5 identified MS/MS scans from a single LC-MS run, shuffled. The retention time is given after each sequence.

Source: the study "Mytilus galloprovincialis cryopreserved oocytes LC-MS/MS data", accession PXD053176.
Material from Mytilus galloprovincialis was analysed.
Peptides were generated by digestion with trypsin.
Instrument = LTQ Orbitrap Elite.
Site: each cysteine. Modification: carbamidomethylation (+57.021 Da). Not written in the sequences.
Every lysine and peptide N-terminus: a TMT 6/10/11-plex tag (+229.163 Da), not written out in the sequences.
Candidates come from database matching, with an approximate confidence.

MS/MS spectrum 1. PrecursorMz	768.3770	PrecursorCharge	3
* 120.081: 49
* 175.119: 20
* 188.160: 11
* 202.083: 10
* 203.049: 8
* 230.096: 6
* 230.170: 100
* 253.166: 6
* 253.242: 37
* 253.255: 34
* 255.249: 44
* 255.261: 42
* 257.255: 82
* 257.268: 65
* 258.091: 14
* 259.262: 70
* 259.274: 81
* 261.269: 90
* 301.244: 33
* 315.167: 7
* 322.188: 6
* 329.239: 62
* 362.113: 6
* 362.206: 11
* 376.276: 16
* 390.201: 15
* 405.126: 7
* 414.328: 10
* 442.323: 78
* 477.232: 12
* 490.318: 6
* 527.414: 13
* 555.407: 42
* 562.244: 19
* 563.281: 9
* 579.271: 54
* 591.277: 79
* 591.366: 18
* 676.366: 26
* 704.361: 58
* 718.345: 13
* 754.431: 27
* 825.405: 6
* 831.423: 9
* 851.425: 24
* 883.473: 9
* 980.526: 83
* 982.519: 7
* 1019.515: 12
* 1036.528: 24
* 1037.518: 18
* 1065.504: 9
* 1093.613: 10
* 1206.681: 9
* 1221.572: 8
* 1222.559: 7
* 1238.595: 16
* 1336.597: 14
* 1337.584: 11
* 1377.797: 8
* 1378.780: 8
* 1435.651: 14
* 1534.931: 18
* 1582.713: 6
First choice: CSNLFVDSDSTLRPCFR - 99%
Explained peaks: 120.081 (Imm-F), 175.119 (y1), 230.170 (intact tag), 315.167 (int(SNL)), 322.188 (y2), 362.206 (a1), 390.201 (b1), 405.126 (int(DSDS)), 477.232 (b2), 562.244 (y4-17), 563.281 (a3), 579.271 (y4), 591.277 (b3), 676.366 (a4), 704.361 (b4), 718.345 (y5-17), 831.423 (y6-17), 851.425 (b5), 1019.515 (y8-17), 1036.528 (y8), 1221.572 (y10-17), 1238.595 (y10), 1336.597 (b10-18), 1337.584 (b10-17)
Retention time: 121.8 min

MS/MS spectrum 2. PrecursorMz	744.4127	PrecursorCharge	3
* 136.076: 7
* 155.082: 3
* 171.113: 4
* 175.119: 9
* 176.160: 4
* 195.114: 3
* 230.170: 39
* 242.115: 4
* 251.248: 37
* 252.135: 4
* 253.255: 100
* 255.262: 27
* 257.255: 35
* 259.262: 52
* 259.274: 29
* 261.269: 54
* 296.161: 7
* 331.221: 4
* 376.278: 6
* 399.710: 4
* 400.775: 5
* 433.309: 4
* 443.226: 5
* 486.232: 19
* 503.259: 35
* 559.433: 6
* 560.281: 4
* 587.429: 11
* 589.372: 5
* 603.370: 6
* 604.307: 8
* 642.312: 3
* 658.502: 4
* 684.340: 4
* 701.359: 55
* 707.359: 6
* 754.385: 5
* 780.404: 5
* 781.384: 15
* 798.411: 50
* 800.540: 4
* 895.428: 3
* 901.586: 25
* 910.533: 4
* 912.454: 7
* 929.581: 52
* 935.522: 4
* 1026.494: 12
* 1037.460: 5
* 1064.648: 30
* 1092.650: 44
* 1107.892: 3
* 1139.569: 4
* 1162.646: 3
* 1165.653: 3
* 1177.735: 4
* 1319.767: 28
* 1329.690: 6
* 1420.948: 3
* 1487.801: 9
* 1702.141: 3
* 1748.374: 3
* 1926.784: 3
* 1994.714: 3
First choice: KVNEYLNNPPTPGSSR - 99%
Explained peaks: 136.076 (Imm-Y), 155.082 (int(PG)), 175.119 (y1), 195.114 (int(PP)), 230.170 (intact tag), 242.115 (int(PGS)), 252.135 (y5^2), 296.161 (int(PPT)), 399.710 (y8^2), 400.775 (b3^2), 486.232 (y5-17), 503.259 (y5), 559.433 (a1), 587.429 (b1), 603.370 (b6^2), 604.307 (y6), 658.502 (a2), 684.340 (y7-17), 701.359 (y7), 780.404 (y8-18), 781.384 (y8-17), 798.411 (y8), 800.540 (b3), 895.428 (y9-17), 901.586 (a4), 912.454 (y9), 929.581 (b4), 1026.494 (y10), 1064.648 (a5), 1092.650 (b5), 1319.767 (b7)
Retention time: 88.6 min

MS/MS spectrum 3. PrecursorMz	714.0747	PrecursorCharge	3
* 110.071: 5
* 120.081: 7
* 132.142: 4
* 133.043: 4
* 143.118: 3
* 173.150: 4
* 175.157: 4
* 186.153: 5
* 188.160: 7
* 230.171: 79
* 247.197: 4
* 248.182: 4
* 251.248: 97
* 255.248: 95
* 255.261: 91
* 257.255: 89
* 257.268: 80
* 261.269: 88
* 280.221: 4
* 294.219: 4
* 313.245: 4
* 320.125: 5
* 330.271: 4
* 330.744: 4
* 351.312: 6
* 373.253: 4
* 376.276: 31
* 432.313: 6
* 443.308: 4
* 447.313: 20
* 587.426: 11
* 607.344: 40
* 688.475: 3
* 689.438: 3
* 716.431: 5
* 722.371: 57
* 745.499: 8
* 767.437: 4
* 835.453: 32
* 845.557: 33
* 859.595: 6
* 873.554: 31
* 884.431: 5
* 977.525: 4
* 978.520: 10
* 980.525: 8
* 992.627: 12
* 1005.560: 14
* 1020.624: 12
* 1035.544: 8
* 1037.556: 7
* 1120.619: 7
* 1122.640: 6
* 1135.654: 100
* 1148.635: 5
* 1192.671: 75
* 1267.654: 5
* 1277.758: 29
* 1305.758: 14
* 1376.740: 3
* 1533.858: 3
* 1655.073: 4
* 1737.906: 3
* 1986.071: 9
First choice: KTGQFDGIIDCAK - 99%
Explained peaks: 120.081 (Imm-F), 133.043 (Imm-C(cam)), 230.171 (intact tag), 294.219 (b1^2), 320.125 (int(FDG)), 373.253 (b3^2), 376.276 (y1), 447.313 (y2), 587.426 (b1), 607.344 (y3), 688.475 (b2), 722.371 (y4), 745.499 (b3), 767.437 (b10^2), 835.453 (y5), 845.557 (a4), 873.554 (b4), 992.627 (a5), 1005.560 (y7), 1020.624 (b5), 1135.654 (b6), 1192.671 (b7), 1267.654 (y9), 1277.758 (a8), 1305.758 (b8), 1533.858 (b10)
Retention time: 107.3 min

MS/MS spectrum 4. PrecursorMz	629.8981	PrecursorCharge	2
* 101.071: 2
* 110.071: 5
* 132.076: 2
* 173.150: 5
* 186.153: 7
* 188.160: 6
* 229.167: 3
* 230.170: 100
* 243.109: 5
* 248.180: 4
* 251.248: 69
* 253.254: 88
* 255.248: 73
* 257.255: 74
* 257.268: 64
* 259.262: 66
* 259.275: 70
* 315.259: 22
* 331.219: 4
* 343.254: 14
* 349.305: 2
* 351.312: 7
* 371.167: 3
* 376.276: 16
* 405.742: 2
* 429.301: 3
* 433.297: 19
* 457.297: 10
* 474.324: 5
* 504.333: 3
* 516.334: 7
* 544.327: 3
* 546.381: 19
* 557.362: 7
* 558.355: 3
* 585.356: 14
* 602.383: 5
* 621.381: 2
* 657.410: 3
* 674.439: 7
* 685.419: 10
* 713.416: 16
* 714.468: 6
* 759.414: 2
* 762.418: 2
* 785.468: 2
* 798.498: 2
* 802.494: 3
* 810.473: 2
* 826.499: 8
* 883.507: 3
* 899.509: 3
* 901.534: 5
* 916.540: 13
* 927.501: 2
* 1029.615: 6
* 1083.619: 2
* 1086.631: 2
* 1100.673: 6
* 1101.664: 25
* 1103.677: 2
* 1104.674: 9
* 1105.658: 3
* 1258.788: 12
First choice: INQQLGK - 99%
Explained peaks: 101.071 (Imm-Q), 230.170 (intact tag), 315.259 (a1), 343.254 (b1), 376.276 (y1), 429.301 (a2), 433.297 (y2), 457.297 (b2), 546.381 (y3), 557.362 (a3), 585.356 (b3), 621.381 (parent-17^2), 657.410 (y4-17), 674.439 (y4), 685.419 (a4), 713.416 (b4), 785.468 (y5-17), 802.494 (y5), 826.499 (b5), 899.509 (y6-17), 916.540 (y6), 1258.788 (parent)
Retention time: 83.9 min

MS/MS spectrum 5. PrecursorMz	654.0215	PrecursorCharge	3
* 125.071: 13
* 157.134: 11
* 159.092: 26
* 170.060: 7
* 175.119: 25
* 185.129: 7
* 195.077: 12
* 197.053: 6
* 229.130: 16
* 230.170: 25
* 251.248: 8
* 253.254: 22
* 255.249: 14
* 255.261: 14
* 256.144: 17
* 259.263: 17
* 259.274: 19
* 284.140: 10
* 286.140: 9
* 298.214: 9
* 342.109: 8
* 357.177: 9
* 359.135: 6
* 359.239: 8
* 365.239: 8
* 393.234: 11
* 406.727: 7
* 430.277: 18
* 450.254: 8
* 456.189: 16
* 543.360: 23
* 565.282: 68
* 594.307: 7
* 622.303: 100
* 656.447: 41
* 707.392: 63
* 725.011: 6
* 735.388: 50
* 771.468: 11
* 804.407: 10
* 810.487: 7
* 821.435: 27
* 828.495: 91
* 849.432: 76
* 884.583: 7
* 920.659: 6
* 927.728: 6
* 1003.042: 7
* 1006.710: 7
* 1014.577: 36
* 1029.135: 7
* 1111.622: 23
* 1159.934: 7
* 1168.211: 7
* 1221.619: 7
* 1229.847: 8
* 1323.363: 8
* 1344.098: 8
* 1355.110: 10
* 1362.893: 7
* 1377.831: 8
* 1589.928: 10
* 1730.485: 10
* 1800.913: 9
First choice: YGDGLNPWGDIIAIAR - 99%
Explained peaks: 157.134 (int(IA-28)), 159.092 (Imm-W), 175.119 (y1), 185.129 (int(IA)), 229.130 (y2-17), 230.170 (intact tag), 256.144 (int(PW-28)), 284.140 (int(PW)), 286.140 (int(DGL)), 298.214 (int(IIA)), 359.135 (int(WGD)), 359.239 (y3), 365.239 (a1), 393.234 (b1), 430.277 (y4), 450.254 (b2), 456.189 (int(PWGD)), 543.360 (y5), 565.282 (b3), 594.307 (a4), 622.303 (b4), 656.447 (y6), 707.392 (a5), 735.388 (b5), 771.468 (y7), 810.487 (y8-18), 821.435 (a6), 828.495 (y8), 849.432 (b6), 1014.577 (y9), 1111.622 (y10)
Retention time: 183.3 min